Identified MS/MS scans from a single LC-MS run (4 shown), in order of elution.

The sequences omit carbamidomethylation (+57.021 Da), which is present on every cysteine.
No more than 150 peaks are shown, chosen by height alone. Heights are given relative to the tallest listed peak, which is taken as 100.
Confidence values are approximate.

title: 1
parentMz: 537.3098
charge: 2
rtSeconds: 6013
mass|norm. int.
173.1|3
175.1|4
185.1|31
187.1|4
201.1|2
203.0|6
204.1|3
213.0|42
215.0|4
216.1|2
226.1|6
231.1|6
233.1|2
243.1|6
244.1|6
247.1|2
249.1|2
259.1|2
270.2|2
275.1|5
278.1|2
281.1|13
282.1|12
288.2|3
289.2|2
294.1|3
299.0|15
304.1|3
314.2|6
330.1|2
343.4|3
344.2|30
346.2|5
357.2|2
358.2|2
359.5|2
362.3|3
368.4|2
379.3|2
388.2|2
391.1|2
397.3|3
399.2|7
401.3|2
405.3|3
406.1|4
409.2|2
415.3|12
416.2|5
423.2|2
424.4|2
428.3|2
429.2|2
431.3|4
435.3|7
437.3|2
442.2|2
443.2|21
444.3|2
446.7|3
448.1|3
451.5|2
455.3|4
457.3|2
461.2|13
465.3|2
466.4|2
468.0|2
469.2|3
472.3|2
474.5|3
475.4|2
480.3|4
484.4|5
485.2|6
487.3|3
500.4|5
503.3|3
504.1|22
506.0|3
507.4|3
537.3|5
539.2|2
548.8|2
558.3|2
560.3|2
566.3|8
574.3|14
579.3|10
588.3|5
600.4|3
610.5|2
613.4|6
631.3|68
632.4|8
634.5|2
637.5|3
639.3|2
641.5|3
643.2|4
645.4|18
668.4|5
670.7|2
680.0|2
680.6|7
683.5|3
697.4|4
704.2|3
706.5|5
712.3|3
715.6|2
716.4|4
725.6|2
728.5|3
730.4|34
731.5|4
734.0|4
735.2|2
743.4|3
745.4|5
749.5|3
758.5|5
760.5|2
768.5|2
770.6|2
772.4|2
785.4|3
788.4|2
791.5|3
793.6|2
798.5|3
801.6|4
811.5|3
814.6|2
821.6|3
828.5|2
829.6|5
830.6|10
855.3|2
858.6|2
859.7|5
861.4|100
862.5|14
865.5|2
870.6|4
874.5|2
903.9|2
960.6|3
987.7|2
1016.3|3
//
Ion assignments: 204.1 -> y2, 275.1 -> y3, 346.2 -> y4, 461.2 -> y5, 574.3 -> y6, 631.3 -> y7, 730.4 -> y8, 861.4 -> y9, 213.0 -> b2, 344.2 -> b3, 443.2 -> b4, 187.1 -> y2-NH3, 712.3 -> y8-H2O, 185.1 -> a2, 415.3 -> a4, 444.3 -> b4 isotope, 632.4 -> y7 isotope, 731.5 -> y8 isotope, 862.5 -> y9 isotope
Candidate peptides:
- IVMVGLDAAGK, probability 99%
Modified residues: none; Calculated mass: 1072.5951 Da; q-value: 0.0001

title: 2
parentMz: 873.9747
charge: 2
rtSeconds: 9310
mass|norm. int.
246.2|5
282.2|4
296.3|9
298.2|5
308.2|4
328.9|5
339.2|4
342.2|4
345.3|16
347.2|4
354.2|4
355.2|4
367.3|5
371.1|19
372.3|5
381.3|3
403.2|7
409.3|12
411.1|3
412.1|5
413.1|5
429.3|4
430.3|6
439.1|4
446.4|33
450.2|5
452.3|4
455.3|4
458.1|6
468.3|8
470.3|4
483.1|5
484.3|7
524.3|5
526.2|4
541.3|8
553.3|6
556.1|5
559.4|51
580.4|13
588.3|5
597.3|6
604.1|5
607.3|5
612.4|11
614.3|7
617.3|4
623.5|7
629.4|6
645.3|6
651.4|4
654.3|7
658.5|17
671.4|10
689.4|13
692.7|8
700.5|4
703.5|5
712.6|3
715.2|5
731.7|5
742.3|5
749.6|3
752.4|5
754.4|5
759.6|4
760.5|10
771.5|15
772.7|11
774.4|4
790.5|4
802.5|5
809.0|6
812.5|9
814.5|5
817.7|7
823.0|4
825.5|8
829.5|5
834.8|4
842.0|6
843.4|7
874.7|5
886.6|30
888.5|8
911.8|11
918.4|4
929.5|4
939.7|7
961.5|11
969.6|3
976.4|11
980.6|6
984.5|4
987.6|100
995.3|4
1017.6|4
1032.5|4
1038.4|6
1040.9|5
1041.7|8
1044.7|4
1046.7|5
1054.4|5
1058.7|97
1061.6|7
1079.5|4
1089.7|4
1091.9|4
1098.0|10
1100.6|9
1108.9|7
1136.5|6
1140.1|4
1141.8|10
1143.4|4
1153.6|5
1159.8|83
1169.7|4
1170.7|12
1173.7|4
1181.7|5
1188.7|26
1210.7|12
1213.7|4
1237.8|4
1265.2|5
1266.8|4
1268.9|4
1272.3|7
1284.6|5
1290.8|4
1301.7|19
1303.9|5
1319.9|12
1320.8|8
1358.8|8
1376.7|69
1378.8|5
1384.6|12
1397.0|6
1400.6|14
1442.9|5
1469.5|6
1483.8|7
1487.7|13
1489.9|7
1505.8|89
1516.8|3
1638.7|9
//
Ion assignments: 246.2 -> y2, 345.3 -> y3, 446.4 -> y4, 559.4 -> y5, 658.5 -> y6, 771.5 -> y7, 886.6 -> y8, 987.6 -> y9, 1058.7 -> y10, 1159.8 -> y11, 580.4 -> y11(2+), 1319.9 -> y12, 1376.7 -> y13, 1505.8 -> y14, 588.3 -> b5, 689.4 -> b6, 760.5 -> b7, 976.4 -> b9, 1089.7 -> b10, 1188.7 -> b11, 1301.7 -> b12, 429.3 -> y4-NH3, 541.3 -> y5-H2O, 969.6 -> y9-H2O, 1141.8 -> y11-H2O, 1358.8 -> y13-H2O, 1487.7 -> y14-H2O, 354.2 -> b3-NH3, 411.1 -> b4-NH3, 671.4 -> b6-H2O, 742.3 -> b7-H2O, 843.4 -> b8-H2O, 1170.7 -> b11-H2O, 1284.6 -> b12-NH3, 1384.6 -> b13-H2O, 1483.8 -> b14-H2O, 1061.6 -> a10, 1320.8 -> y12 isotope
Candidate peptides:
- LQEGCTATDLVLTVVK, probability 99%
Modified residues: only the fixed ones; Calculated mass: 1745.9233 Da; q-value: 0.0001

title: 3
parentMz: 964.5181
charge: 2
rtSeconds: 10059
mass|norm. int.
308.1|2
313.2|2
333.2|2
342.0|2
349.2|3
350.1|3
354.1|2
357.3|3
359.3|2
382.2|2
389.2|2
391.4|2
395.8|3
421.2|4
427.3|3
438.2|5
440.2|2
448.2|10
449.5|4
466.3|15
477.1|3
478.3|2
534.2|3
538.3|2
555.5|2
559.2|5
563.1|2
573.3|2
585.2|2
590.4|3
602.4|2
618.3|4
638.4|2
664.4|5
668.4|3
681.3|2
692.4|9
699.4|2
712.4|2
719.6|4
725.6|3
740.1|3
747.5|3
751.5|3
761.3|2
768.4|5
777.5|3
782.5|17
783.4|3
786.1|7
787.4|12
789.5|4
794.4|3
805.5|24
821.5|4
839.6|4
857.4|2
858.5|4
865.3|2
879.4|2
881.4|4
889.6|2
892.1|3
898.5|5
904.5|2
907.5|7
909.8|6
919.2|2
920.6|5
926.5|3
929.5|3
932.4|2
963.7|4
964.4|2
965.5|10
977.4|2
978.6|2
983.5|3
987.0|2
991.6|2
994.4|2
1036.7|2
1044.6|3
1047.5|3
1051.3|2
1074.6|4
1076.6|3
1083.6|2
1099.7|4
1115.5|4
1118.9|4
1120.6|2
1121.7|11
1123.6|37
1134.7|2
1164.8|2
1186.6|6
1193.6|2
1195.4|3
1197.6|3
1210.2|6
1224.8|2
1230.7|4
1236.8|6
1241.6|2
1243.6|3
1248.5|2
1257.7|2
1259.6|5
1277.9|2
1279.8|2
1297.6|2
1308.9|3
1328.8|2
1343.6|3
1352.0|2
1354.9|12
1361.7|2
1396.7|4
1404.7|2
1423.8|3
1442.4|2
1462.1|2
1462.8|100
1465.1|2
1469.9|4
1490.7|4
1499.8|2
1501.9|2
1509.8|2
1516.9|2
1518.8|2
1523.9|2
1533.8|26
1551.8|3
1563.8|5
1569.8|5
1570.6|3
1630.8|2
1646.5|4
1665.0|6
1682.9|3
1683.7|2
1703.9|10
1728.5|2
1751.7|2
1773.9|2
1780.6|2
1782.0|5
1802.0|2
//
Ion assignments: 359.3 -> y3, 782.5 -> y6, 1123.6 -> y9, 1236.8 -> y10, 1462.8 -> y12, 1533.8 -> y13, 1703.9 -> y15, 466.3 -> b5, 692.4 -> b7, 805.5 -> b8, 1259.6 -> b12, 1569.8 -> b14, 1682.9 -> b15, 1782.0 -> b16, 1516.9 -> y13-NH3, 448.2 -> b5-H2O, 787.4 -> b8-H2O, 1241.6 -> b12-H2O, 1404.7 -> b13-H2O, 1551.8 -> b14-H2O, 438.2 -> a5, 664.4 -> a7, 777.5 -> a8, 783.4 -> y6 isotope
Candidate peptides:
- HSGLAPEIPEDLYFLVK, probability 99%
Modified residues: none; Calculated mass: 1927.0091 Da; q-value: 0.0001

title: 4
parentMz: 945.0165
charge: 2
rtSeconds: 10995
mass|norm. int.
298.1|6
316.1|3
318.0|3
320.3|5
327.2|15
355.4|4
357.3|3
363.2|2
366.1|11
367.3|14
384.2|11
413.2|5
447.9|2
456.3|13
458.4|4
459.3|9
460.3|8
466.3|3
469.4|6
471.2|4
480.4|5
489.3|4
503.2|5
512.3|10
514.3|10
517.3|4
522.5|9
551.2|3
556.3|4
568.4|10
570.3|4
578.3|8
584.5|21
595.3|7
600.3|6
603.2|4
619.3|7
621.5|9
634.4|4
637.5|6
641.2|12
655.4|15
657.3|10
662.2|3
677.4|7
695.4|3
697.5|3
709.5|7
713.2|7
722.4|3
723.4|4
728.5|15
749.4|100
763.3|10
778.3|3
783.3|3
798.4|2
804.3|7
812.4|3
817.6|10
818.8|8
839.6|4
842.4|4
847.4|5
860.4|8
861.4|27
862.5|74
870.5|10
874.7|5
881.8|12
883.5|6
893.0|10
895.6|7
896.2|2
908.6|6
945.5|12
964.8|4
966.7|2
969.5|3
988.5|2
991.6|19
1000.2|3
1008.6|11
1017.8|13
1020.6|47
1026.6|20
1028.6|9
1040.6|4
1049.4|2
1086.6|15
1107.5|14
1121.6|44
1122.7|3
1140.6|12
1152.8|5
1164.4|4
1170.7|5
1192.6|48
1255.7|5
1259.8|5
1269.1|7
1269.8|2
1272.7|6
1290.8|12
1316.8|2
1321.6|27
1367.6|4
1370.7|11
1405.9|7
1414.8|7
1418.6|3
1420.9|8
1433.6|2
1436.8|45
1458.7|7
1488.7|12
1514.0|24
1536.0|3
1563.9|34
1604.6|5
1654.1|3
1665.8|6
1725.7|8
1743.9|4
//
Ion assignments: 634.4 -> y6, 749.4 -> y7, 862.5 -> y8, 1020.6 -> y10, 1121.6 -> y11, 1192.6 -> y12, 1321.6 -> y13, 1436.8 -> y14, 568.4 -> b5, 697.5 -> b6, 1140.6 -> b11, 1255.7 -> b12, 1418.6 -> y14-H2O
Candidate peptides:
- LLLLDEATSALDSVTEAK, probability 90%
Modified residues: none; Calculated mass: 1888.0041 Da; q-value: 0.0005

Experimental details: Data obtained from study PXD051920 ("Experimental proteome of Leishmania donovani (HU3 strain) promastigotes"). Sample species: Leishmania donovani. Experimental condition: strain: HU3; material: promastigote cells; time: mid-logarithmic growth phase; medium: RPMI with 10% fetal bovine serum and hemin. Protein cleavage by trypsin. The experiment used LTQ Orbitrap Velos as its mass spectrometer. MS2 resolution: low (0.5 m/z tolerance).